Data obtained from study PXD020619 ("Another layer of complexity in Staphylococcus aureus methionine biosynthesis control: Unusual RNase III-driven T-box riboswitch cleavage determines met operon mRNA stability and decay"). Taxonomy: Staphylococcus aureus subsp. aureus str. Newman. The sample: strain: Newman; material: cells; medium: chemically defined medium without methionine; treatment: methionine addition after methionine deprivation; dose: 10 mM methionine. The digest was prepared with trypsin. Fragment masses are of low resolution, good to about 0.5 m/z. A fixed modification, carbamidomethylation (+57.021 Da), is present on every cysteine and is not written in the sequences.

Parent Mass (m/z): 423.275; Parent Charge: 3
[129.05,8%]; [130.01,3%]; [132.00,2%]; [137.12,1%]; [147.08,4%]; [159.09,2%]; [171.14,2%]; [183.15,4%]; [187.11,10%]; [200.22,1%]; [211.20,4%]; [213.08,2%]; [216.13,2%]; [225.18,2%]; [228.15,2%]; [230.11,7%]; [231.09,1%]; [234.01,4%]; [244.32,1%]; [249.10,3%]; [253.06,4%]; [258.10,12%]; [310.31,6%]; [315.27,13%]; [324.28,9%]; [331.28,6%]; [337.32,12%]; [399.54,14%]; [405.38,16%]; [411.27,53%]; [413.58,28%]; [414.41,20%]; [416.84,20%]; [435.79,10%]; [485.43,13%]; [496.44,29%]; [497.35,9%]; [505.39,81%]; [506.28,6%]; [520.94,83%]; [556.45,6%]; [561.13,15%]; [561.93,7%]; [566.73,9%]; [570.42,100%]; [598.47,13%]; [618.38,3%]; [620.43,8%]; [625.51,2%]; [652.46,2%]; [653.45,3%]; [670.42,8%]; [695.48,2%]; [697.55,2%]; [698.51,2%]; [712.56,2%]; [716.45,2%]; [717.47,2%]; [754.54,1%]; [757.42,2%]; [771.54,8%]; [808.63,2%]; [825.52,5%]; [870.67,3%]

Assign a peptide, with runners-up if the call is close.
KVAVVTNLKPAK (99%)

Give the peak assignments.
y1	147.08
b2-NH3	211.20
y7+++	258.10
y3	315.27
y9+++	324.28
b8++	413.58
y8++	435.79
y9++	485.43
y10++	520.94
y5	556.45
y11++	570.42
b6	598.47
y6-NH3	653.45
y6	670.42
b7-NH3	695.48
b7	712.56
y7	771.54
b8	825.52
y8	870.67

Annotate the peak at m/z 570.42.
The peak at m/z 570.42 is assigned to y11++, which represents the last 11 residues (VAVVTNLKPAK), charge 2+.

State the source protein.
Methionine--tRNA ligase (metG, P67578), residues 611 to 622.